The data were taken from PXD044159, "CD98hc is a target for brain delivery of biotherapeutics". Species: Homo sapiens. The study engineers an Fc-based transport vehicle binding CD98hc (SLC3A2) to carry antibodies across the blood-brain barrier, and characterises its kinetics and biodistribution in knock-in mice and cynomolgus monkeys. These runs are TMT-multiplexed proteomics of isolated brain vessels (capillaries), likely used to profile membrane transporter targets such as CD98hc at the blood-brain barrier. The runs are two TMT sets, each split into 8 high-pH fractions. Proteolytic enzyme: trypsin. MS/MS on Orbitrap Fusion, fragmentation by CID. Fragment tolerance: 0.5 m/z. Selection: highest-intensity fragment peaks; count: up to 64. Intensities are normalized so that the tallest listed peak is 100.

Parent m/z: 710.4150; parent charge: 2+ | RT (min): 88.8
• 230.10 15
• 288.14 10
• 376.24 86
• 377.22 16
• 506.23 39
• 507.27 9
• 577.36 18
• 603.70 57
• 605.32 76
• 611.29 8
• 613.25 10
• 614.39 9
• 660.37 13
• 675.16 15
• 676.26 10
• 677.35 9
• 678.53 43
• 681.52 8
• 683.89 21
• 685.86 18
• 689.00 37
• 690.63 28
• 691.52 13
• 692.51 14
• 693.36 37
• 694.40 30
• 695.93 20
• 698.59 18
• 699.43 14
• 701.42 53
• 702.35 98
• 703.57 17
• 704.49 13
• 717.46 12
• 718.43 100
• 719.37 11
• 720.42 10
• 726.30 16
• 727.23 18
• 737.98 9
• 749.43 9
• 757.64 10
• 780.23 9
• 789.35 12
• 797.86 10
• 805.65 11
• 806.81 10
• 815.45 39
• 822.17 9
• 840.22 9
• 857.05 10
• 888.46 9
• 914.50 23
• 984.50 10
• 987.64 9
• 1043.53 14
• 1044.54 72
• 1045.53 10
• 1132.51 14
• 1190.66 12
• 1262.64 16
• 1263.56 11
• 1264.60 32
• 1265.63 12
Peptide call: [TMT6plex]-FEVIPNDK[TMT6plex] (confidence 0.99)
Precursor error: -1.5 ppm
Share of listed intensity explained: 46%
Bond coverage: 5 of 7
Source protein: Diacylglycerol kinase beta (DGKB, Q9Y6T7)
Organism: Homo sapiens
Neutral mass: 1418.815 Da
Order not shown by the fragments: P5-D7
Fragment ions: 376.24 -> y_1, 702.35 -> y_4, 815.45 -> y_5, 914.50 -> y_6, 1043.53 -> y_7, 377.22 -> b_1, 506.23 -> b_2, 718.43 -> b_4, 1044.54 -> b_7, 577.36 -> a_3, 605.32 -> y_3 or b_3, 701.42 -> precursor-H2O++, 507.27 -> b_2 13C, 719.37 -> b_4 13C, 1045.53 -> b_7 13C